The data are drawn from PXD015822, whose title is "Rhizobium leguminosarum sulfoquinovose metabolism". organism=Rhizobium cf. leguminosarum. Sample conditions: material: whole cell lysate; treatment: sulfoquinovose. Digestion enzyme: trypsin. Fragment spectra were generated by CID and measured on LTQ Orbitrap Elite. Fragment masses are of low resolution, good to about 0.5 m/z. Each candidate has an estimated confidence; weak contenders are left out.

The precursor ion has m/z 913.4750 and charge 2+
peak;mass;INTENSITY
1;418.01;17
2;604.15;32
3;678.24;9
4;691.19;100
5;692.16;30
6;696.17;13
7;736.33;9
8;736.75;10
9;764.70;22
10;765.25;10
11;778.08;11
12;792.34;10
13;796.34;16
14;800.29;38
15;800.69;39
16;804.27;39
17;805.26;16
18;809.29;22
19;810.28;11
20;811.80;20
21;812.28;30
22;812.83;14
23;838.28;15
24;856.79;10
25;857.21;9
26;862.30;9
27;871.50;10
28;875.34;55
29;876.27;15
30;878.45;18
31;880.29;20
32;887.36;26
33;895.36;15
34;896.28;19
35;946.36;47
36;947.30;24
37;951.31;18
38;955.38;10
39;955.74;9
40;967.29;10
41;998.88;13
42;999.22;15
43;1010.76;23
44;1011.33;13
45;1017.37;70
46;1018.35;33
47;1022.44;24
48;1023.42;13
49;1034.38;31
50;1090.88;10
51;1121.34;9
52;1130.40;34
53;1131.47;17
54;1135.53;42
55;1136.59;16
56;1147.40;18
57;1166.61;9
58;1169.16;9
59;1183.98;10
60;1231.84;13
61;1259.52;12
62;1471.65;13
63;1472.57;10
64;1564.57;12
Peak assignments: y4 (418.01); y5 (604.15); b7-H2O (678.24); y6 (691.19); y6 M+1 (692.16); b7 (696.17); y14 2+ (736.33); y15 2+ (764.70); y16 2+ (800.69); y7 (804.27); y7 M+1 (805.26); b8 (809.29); b8 M+1 (810.28); y17 2+ (856.79); b9-H2O (862.30); y8 (875.34); y8 M+1 (876.27); b9 (880.29); y9 (946.36); y9 M+1 (947.30); b10 (951.31); y10 (1017.37); y10 M+1 (1018.35); b11 (1022.44); b11 M+1 (1023.42); y11 (1130.40); y11 M+1 (1131.47); b12 (1135.53); b12 M+1 (1136.59); y12 (1259.52); y14 (1471.65); y14 M+1 (1472.57)
Putative IDs:
1. LLAGPDEIAAAISWAGDR | confident, 99%
Molecular formula: C81H128N22O26
Backbone bonds with an ion: 13 of 17
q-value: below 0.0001
Neutral mass: 1824.935 Da
Residues whose order the peaks leave open: P5-D6, A15-R18